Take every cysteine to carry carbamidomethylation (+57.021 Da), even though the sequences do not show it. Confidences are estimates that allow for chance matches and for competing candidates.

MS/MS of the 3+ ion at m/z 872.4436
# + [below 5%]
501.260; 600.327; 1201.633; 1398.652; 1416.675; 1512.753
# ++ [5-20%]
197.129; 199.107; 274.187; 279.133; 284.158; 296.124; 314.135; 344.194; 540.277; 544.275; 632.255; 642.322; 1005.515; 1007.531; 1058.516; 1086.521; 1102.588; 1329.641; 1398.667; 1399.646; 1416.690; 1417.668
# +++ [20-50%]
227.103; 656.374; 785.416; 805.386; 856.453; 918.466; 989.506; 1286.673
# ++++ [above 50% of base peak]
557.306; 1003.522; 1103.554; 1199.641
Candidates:
1. LLYHDYLANPESPVFAEVPGEVR [99%]
PTMs: none; Elemental formula: C121H179N29O36; Mass error: +0.8 ppm; Matched intensity: 92%; Bonds covered: 14 of 22; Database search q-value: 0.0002; Precursor neutral mass: 2614.309 Da
What each peak is: internal-PV = 197.129; internal-PE-CO = 199.107; internal-PE = 227.103; y2 = 274.187; internal-SPV = 284.158; internal-PES-H2O = 296.124; internal-PES = 314.135; internal-PVF = 344.194; y5-NH3 = 540.277; internal-PVFAE = 544.275; y5 = 557.306; y11++ = 600.327; b5 = 642.322; y6 = 656.374; y7 = 785.416; b6 = 805.386; y8 = 856.453; b7 = 918.466; b8 = 989.506; y9 = 1003.522; b9-NH3 = 1086.521; y10 = 1102.588; b9 = 1103.554; y11 = 1199.641; y12 = 1286.673; b11 = 1329.641; b12-H2O = 1398.667; b12-NH3 = 1399.646; b12 = 1416.675; y14 = 1512.753

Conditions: Species: Sordaria macrospora. Mycelium grown 3 d in liquid BMM; anti-TagRFP-T immunoprecipitation on Protein G Dynabeads; SDS-PAGE, lanes cut into 4 pieces, tryptic in-gel digestion, C18 StageTips; nanoLC C18 94 min gradient, Q Exactive HF, top10 HCD DDA; MaxQuant LFQ. Recorded for this sample: material: mycelium; medium: biomalt maize medium (BMM), liquid; time: 3 days growth; extract: anti-TagRFP-T pulldown, in-gel tryptic digest. Digestion enzyme: trypsin. Data were collected on Q Exactive HF. The peak lists were processed by MaxQuant, which moves fragments of known charge to their 1+ m/z.